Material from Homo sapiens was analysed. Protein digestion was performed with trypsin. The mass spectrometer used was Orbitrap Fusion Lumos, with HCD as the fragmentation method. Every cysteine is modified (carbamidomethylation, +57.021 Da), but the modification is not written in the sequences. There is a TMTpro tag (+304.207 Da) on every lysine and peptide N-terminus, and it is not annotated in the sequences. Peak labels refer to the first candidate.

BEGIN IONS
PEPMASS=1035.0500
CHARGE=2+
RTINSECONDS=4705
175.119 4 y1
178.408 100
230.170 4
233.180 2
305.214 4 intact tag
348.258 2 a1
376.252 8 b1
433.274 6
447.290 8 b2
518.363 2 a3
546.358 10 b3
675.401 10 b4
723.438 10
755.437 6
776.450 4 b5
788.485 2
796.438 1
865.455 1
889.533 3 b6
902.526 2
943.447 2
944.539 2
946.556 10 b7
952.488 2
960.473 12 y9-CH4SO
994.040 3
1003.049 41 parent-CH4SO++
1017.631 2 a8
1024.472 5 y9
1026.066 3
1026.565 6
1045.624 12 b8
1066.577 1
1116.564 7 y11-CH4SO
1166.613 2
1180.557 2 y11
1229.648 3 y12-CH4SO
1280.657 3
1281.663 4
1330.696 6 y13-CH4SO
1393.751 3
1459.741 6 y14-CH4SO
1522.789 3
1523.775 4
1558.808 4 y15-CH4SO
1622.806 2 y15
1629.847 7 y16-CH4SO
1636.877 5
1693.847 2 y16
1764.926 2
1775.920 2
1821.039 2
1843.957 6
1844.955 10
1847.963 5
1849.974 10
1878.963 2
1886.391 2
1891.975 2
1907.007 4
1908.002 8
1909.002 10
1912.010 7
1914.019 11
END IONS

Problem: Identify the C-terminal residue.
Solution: Residue: arginine (R).

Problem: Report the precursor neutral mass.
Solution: Computed: 2068.085 Da. Method: (m/z − 1.00728) × 2.

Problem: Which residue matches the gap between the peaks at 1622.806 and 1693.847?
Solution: The spacing comes out at 71.041. That corresponds to alanine (A), residue mass 71.037.

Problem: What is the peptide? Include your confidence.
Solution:
* AAVETLGVPCFLGGM[+15.9949]AR [99%]

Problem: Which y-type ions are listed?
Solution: y1, y9, y11, y15 and y16.

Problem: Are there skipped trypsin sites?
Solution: None present.

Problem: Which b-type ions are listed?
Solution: b1, b2, b3, b4, b5, b6, b7 and b8.

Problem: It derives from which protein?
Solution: 2-hydroxyacyl-CoA lyase 2 (ILVBL, A1L0T0), residues 306 to 322.